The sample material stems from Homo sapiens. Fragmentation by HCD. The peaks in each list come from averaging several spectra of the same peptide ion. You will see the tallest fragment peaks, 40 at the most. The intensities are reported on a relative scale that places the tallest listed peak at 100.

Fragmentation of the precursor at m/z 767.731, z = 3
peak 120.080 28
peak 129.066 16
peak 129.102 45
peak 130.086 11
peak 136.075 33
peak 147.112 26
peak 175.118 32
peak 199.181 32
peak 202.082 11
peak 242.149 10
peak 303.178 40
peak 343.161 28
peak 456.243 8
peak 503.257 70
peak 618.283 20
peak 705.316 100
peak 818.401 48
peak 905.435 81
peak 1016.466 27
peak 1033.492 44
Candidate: DNVKKQISNLQQSISDAEQR, 90%
Chemical formula: C94H161N31O36
Calculated mass: 2300.1721 Da
Matched intensity: 68%
Source protein: Keratin, type II cytoskeletal 1 (KRT1, P04264)
Annotated peaks:
peak 120.080 28 none
peak 129.066 16 none
peak 129.102 45 none
peak 130.086 11 none
peak 136.075 33 none
peak 147.112 26 none
peak 175.118 32 y1
peak 199.181 32 none
peak 202.082 11 a2
peak 242.149 10 internal QI
peak 303.178 40 y2
peak 343.161 28 none
peak 456.243 8 none
peak 503.257 70 y4
peak 618.283 20 y5
peak 705.316 100 y6
peak 818.401 48 y7
peak 905.435 81 y8
peak 1016.466 27 y9-NH3
peak 1033.492 44 y9